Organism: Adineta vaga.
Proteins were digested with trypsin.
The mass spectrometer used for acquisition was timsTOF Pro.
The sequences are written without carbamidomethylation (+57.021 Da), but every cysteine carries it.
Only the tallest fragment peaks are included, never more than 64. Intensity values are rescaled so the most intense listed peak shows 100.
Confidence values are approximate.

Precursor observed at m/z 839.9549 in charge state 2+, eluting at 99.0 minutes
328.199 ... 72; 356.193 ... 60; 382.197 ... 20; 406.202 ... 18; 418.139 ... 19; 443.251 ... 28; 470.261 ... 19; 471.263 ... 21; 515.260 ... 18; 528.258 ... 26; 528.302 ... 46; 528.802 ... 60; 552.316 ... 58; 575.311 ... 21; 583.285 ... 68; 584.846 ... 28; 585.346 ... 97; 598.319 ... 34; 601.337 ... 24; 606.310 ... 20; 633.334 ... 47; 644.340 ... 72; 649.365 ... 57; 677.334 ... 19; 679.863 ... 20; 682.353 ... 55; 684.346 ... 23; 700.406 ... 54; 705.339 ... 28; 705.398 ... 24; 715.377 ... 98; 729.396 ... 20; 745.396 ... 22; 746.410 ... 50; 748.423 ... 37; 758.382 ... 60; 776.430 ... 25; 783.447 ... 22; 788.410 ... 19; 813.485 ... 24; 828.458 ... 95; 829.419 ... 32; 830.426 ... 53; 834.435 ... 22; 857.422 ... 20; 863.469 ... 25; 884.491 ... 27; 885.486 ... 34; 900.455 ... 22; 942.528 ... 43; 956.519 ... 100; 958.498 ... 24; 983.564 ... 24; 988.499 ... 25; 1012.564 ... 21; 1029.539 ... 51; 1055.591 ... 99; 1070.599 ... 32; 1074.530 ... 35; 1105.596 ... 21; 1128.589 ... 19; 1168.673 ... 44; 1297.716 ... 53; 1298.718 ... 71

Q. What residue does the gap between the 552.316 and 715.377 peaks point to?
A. The gap amounts to 163.061; the matching residue is tyrosine (Y) at residue mass 163.063.

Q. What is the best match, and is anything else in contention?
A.
- VGAGAPVYLGAVLEYLS - near certain

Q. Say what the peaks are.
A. 956.519 is b11; 1055.591 is b12; 715.377 is b8; 828.458 is b9; 328.199 is a5; 1298.718 is b14 iso1; 356.193 is b5; 552.316 is b7; 1297.716 is b14; 1168.673 is b13; 885.486 is b10; 601.337 is int PVYLGA; 606.310 is y5-H2O; 382.197 is y3

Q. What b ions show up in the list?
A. b5, b7, b8, b9, b10, b11, b12, b13 and b14.

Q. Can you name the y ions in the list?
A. y3.

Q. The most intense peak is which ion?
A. m/z 956.519 is due to b11, that is, the first 11 residues (VGAGAPVYLGA), charge 1+.